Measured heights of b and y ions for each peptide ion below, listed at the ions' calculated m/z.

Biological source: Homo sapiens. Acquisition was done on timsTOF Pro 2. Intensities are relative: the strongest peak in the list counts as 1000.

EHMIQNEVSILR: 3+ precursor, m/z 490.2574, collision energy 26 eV
267.109[325] [b2]
377.171[333] [b6^2]
398.149[341] [b3]
401.287[253] [y3]
441.692[112] [b7^2]
488.319[1000] [y4]
491.227[273] [b8^2]
511.233[486] [b4]
534.743[137] [b9^2]
587.388[755] [y5]
639.292[570] [b5]
716.430[217] [y6]
753.335[185] [b6]
830.473[112] [y7]
882.377[406] [b7]
958.532[88] [y8]

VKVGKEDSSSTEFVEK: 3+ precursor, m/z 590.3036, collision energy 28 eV
228.171[116] [b2]
276.155[104] [y2]
327.239[98] [b3]
375.224[87] [y3]
378.716[131] [b7^2]
384.261[65] [b4]
420.211[144] [y7^2]
422.232[98] [b8^2]
465.748[66] [b9^2]
509.264[116] [b10^2]
512.355[33] [b5]
522.292[41] [y4]
559.788[85] [b11^2]
624.309[135] [b12^2]
629.278[57] [y11^2]
641.398[12] [b6]
651.335[91] [y5]
693.325[60] [y12^2]
697.844[96] [b13^2]
721.836[309] [y13^2]
747.378[115] [b14^2]
752.383[72] [y6]
756.425[50] [b7]
771.370[1000] [y14^2]
811.899[102] [b15^2]
835.418[97] [y15^2]
839.415[162] [y7]
843.457[26] [b8]
926.447[76] [y8]
930.489[54] [b9]
1013.479[47] [y9]
1017.521[61] [b10]
1128.505[46] [y10]
1257.548[53] [y11]
1442.665[80] [y13]

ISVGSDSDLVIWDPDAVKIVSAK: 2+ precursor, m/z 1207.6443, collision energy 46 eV
559.272[703] [b6]
646.304[319] [b7]
744.498[352] [y7]
761.331[934] [b8]
815.535[604] [y8]
874.415[517] [b9]
1027.615[1000] [y10]
1142.642[472] [y11]
1328.721[527] [y12]
1387.674[165] [b13]

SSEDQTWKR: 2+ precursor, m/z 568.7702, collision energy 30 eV
489.293[564] [y3]
547.199[289] [b5]
590.341[397] [y4]
648.247[282] [b6]
718.399[321] [y5]
833.426[1000] [y6]
962.469[321] [y7]

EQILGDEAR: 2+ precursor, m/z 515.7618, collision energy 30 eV
246.156[53] [y2]
258.108[105] [b2]
371.193[64] [b3]
375.199[134] [y3]
484.277[40] [b4]
490.226[27] [y4]
547.247[642] [y5]
660.331[1000] [y6]
773.415[350] [y7]
785.368[52] [b7]
901.474[20] [y8]

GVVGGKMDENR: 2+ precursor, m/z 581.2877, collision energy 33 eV
256.166[294] [b3]
289.162[290] [y2]
418.204[303] [y3]
533.231[208] [y4]
664.272[267] [y5]
744.371[231] [b8]
792.367[276] [y6]
849.388[285] [y7]
873.413[199] [b9]
906.410[1000] [y8]
1005.478[190] [y9]

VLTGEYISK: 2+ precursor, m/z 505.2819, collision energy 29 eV
234.145[108] [y2]
347.229[84] [y3]
510.292[180] [y4]
639.335[94] [y5]
696.356[292] [y6]
797.404[1000] [y7]
863.451[33] [b8]
910.488[262] [y8]

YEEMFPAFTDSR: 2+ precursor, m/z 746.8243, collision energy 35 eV
262.151[147] [y2]
293.113[93] [b2]
377.178[34] [y3]
422.156[323] [b3]
478.226[117] [y4]
553.196[96] [b4]
625.294[52] [y5]
696.331[67] [y6]
700.265[146] [b5]
793.384[1000] [y7]
797.317[34] [b6]
868.355[71] [b7]
940.452[207] [y8]
1015.423[26] [b8]
1071.493[75] [y9]
1116.471[18] [b9]
1200.535[104] [y10]
1231.498[47] [b10]
1329.578[34] [y11]

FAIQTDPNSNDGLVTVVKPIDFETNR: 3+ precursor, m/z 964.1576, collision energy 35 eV
219.113[328] [b2]
332.197[756] [b3]
390.210[311] [y3]
460.255[496] [b4]
496.246[630] [y8^2]
560.293[403] [y9^2]
561.303[966] [b5]
676.330[1000] [b6]
773.383[210] [b7]
781.348[563] [y6]
815.962[311] [y14^2]
844.473[513] [y15^2]
887.426[92] [b8]
991.484[403] [y8]
1002.523[647] [y18^2]
1059.545[235] [y19^2]
1108.071[672] [y20^2]
1113.076[445] [b21^2]
1119.579[227] [y9]
1165.585[504] [y21^2]
1216.109[420] [y22^2]
1280.138[252] [y23^2]

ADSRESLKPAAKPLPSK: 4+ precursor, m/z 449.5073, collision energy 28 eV
234.145[120] [y2]
271.171[268] [y5^2]
331.198[1000] [y3]
406.255[131] [y8^2]
430.204[155] [b4]
444.233[100] [b8^2]
444.282[138] [y4]
454.782[504] [y9^2]
492.759[96] [b9^2]
518.829[107] [y10^2]
528.278[146] [b10^2]
541.334[282] [y5]
559.247[94] [b5]
563.796[317] [b11^2]
575.371[100] [y11^2]
618.887[98] [y12^2]
627.844[282] [b12^2]
646.279[347] [b6]
669.429[170] [y6]
676.370[148] [b13^2]
683.409[100] [y13^2]
732.912[173] [b14^2]
740.466[74] [y7]
759.363[402] [b7]
811.504[340] [y8]
887.458[229] [b8]
908.556[161] [y9]
984.511[133] [b9]
1055.548[66] [b10]
1126.585[118] [b11]

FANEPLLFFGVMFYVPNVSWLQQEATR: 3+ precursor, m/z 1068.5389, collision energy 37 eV
1063.030[1000] [y18^2]
1079.556[500] [b9]
1136.565[361] [y19^2]
1136.578[931] [b10]
1266.641[361] [y21^2]
1428.723[305] [y12]
1513.755[833] [b13]

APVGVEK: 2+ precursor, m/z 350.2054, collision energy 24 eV
276.155[236] [y2]
325.187[109] [b4]
375.224[318] [y3]
424.255[314] [b5]
432.245[932] [y4]
531.314[1000] [y5]
553.298[45] [b6]
628.366[641] [y6]

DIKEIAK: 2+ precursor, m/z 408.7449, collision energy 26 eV
218.150[157] [y2]
331.234[360] [y3]
357.213[139] [b3]
460.277[438] [y4]
486.256[490] [b4]
588.372[1000] [y5]
599.340[311] [b5]
670.377[114] [b6]
701.456[78] [y6]

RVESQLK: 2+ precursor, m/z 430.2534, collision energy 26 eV
256.177[72] [b2]
260.197[124] [y2]
385.219[83] [b3]
472.251[184] [b4]
475.287[56] [y4]
600.310[1000] [b5]
604.330[53] [y5]
703.398[55] [y6]
713.394[323] [b6]